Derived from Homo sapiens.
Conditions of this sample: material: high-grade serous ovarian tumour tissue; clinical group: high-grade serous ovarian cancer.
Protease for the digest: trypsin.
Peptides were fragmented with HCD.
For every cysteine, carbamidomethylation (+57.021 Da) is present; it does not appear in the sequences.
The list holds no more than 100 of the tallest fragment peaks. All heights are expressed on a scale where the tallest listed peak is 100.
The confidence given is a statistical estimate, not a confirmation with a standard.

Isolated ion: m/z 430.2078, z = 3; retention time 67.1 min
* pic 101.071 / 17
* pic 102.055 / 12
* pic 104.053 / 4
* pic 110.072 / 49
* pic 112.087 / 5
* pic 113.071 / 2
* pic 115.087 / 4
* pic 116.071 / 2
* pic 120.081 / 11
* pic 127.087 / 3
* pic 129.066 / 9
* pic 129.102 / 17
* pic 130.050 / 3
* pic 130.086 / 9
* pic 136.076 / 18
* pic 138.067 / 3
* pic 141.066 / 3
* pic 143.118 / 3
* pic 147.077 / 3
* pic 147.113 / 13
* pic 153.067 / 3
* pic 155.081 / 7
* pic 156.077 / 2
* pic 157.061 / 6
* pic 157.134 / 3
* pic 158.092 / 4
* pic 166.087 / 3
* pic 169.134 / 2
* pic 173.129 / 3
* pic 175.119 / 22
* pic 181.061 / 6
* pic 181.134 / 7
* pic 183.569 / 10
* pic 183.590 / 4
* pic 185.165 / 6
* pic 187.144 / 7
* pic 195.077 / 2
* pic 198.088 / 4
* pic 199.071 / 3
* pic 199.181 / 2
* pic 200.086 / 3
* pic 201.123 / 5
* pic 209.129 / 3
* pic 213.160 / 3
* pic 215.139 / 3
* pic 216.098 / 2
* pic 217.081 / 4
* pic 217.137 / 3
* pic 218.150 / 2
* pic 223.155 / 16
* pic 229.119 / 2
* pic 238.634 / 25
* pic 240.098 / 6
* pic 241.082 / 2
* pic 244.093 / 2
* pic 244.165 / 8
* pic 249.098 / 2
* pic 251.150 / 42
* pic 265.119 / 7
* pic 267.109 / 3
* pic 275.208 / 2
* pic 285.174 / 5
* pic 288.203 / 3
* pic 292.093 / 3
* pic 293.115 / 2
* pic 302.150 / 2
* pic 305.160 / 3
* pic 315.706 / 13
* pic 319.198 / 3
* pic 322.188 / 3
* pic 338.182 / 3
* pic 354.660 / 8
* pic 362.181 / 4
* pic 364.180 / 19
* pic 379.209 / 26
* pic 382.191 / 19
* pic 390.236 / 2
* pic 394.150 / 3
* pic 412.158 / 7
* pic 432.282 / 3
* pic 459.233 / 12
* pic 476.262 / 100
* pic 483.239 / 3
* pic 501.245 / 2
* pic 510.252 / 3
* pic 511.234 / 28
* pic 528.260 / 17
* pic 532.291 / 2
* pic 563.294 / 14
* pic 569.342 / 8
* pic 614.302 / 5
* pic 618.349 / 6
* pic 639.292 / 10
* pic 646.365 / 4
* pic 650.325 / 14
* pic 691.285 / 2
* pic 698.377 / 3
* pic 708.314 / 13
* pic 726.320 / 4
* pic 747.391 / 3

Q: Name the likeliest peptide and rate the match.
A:
- HLMEQSSPGFR, probability 0.99

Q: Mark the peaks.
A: 101.071 -> Q immonium; 102.055 -> E immonium; 104.053 -> M immonium; 110.072 -> H immonium; 112.087 -> R-NH3 immonium; 120.081 -> F immonium; 127.087 -> int(PG-CO); 155.081 -> int(PG); 158.092 -> y1-NH3; 175.119 -> y1; 198.088 -> int(QS-H2O); 216.098 -> int(QS); 223.155 -> a2; 238.634 -> y4++; 251.150 -> b2; 302.150 -> int(PGF); 305.160 -> y2-NH3; 322.188 -> y2; 354.660 -> b6-H2O++; 362.181 -> y3-NH3; 364.180 -> b3-H2O; 379.209 -> y3; 382.191 -> b3; 459.233 -> y4-NH3; 476.262 -> y4; 483.239 -> a4; 511.234 -> b4; 563.294 -> y5; 639.292 -> b5; 650.325 -> y6; 708.314 -> b6-H2O; 726.320 -> b6

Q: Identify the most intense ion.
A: Ion: y4. m/z: 476.262. Corresponds to the last 4 residues (PGFR), charge 1+.

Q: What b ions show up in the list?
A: b2, b3, b4, b5 and b6.